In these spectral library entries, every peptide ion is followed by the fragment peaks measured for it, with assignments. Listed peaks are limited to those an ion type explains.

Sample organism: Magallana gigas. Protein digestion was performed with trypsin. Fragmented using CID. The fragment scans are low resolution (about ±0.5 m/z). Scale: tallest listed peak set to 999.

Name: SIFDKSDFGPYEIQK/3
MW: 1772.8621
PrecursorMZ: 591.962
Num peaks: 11
173.1 21 a2
201.1 26 b2
389.4 63 y6 2+
417.7 28 y7 2+
525.3 22 y13 3+
714.0 28 y12 2+
777.5 26 y6
778.5 40 y13-H2O 2+
787.5 999 y13 2+
940.4 17 b8
997.4 16 b9
Conf.: confident, 99%

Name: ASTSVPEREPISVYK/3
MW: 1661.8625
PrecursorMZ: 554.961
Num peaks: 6
496.4 261 y8 2+ or y4
502.4 25 y13 3+
543.1 999 b6
609.3 83 y5 or y10 2+
702.3 33 y12 2+
753.1 92 y13 2+
Conf.: fairly confident, 90%

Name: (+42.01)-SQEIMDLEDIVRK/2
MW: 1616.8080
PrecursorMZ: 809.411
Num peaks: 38
240.1 104 b2-H2O
258.1 179 b2
303.3 66 y2
369.2 112 b3-H2O
387.2 776 b3
388.2 101 b3 M+1
402.3 96 y3
472.2 80 a4
500.2 626 b4
501.3 116 b4 M+1
515.3 428 y4
516.3 89 y4 M+1
559.9 121 y9 2+
616.5 246 y10 2+
630.4 350 y5
672.0 91 y11-H2O 2+
681.0 111 y11 2+
728.3 64 b6-H2O
746.4 103 b6
747.4 62 b6 M+1
759.5 303 y6
760.5 112 y6 M+1
800.6 395 prec-H2O 2+
859.4 166 b7
860.5 64 b7 M+1
872.5 748 y7
873.5 256 y7 M+1
969.5 81 y8-H2O
987.5 649 y8
1100.5 91 y9-H2O
1118.6 999 y9
1119.6 544 y9 M+1
1231.6 271 y10
1232.6 152 y10 M+1
1360.7 73 y11
1361.7 63 y11 M+1
1471.7 88 b12
1472.7 71 b12 M+1
Conf.: confident, 99%